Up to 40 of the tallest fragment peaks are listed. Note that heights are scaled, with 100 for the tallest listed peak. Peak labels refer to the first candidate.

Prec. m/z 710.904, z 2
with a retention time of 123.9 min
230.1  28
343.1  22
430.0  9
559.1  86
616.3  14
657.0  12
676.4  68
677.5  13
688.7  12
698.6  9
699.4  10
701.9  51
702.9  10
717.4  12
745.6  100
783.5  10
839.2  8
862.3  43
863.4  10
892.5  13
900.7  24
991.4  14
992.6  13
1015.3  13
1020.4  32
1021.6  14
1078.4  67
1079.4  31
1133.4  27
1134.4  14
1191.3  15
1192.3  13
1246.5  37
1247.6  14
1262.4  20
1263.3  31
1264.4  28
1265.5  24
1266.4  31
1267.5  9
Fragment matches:
343.1  b1
430.0  b2
559.1  b3
616.3  b4
676.4  y5
677.5  y5 13C
701.9  parent-H2O++
862.3  y7
863.4  y7 13C
892.5  b6
991.4  y8
1020.4  b7
1021.6  b7 13C
1078.4  y9
1079.4  y9 13C
1133.4  b8
1134.4  b8 13C
1246.5  b9
1247.6  b9 13C
Rank 1: (tmt)-LSEGEFQLIR
Confidence: very strong
Other contenders: none
Molecular formula: C61[13C]4H106N15[15N]O19
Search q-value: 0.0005
Protein: Protein OSCP1 (Oscp1, Q8BHW2)
Taxon: Mus musculus
Order not shown by the fragments: none

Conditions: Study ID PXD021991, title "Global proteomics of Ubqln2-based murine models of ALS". Organisms in this study: Homo sapiens and Mus musculus. Experimental condition: material: hippocampus; tmt channels: Ubqln2 knockout and wild type littermates mixed; method: TMT10-plex SPS-MS3, Orbitrap Fusion; fraction: 6. The proteins were cleaved with trypsin. MS/MS fragmentation: CID. Low-resolution MS/MS; allow 0.5 m/z on fragment masses.